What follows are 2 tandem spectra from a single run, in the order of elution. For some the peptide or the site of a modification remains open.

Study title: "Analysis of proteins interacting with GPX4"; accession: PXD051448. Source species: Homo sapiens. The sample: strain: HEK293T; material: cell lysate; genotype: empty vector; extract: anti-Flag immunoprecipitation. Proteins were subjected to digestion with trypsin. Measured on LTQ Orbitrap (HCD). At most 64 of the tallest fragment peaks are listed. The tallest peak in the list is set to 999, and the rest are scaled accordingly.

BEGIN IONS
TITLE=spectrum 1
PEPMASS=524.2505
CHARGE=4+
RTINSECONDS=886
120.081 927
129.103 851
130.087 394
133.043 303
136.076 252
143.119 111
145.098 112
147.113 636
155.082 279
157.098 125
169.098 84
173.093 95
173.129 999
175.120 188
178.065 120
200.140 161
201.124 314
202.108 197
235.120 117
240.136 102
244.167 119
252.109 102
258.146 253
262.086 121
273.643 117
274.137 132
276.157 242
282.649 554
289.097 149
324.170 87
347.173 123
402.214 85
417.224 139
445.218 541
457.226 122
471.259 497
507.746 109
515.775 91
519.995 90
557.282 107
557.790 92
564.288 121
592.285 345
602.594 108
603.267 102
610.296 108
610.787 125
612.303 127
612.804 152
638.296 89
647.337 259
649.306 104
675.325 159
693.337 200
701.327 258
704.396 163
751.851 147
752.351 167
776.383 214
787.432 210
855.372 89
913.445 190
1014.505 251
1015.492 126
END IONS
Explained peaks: 147.113 -> y1 +K; 276.157 -> y2 +E; 647.337 -> y6; 324.170 -> y6++; 776.383 -> y7 +E; 913.445 -> y8 +H; 457.226 -> y8++; 507.746 -> y9++ +T; 557.282 -> y10++ +V; 701.327 -> y12++ +C[Carbamidomethyl]Q; 751.851 -> y13++ +T; 445.218 -> b4; 592.285 -> b5 +F; 693.337 -> b6 +T; 347.173 -> b6++; 129.103 -> y1-H2O; 130.087 -> y1-NH3; 258.146 -> y2-H2O; 612.303 -> y11-H2O++; 612.804 -> y11-NH3++; 675.325 -> b6-H2O; 417.224 -> a4; 564.288 -> a5; 519.995 -> precursor-NH3++++; 173.129 -> internal VT-CO; 201.124 -> internal VT; 262.086 -> internal TC[Carbamidomethyl]; 289.097 -> internal C[Carbamidomethyl]Q; 120.081 -> Imm-F; 133.043 -> Imm-C(cam); 752.351 -> y13++ 13C
Best candidate: SRNSFTC[Carbamidomethyl]QVTHEGNTVEK
Estimated confidence: secure
Competing matches: n/a
Modifications: carbamidomethylation on C7
Share of listed intensity explained: 63%

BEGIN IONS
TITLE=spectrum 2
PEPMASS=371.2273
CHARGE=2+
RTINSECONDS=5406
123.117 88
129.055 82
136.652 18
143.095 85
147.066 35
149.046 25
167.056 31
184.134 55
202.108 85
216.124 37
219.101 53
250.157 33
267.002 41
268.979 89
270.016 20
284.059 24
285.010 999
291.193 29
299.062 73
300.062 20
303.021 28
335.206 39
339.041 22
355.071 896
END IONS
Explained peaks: no assignments
Best candidate: not identified